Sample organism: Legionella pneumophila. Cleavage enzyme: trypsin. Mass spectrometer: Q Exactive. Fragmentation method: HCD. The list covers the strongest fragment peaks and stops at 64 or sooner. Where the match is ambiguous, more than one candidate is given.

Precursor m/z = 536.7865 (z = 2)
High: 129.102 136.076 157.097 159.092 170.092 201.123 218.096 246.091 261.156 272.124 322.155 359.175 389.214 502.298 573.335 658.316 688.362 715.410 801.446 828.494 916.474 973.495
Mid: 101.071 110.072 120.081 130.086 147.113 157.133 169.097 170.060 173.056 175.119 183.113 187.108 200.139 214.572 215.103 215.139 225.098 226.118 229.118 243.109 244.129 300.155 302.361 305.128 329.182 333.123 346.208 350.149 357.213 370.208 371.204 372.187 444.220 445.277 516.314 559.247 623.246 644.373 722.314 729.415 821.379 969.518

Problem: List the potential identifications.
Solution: VGDLDALQNK (very strong)

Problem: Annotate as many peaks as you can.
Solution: 147.113: y1, 261.156: y2, 389.214: y3, 502.298: y4, 573.335: y5, 688.362: y6, 801.446: y7, 916.474: y8, 973.495: y9, 157.097: b2, 272.124: b3, 130.086: y1-NH3, 371.204: y3-H2O, 372.187: y3-NH3, 129.102: a2, 244.129: a3, 173.056: GD internal, 201.123: DL-CO internal, 229.118: DL internal, 243.109: QN internal, 300.155: LDA internal, 101.071: immonium Q

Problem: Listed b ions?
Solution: b2 and b3.

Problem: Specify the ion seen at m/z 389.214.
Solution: The ion observed at m/z 389.214 is y3. It represents the last 3 residues (QNK), charge 1+.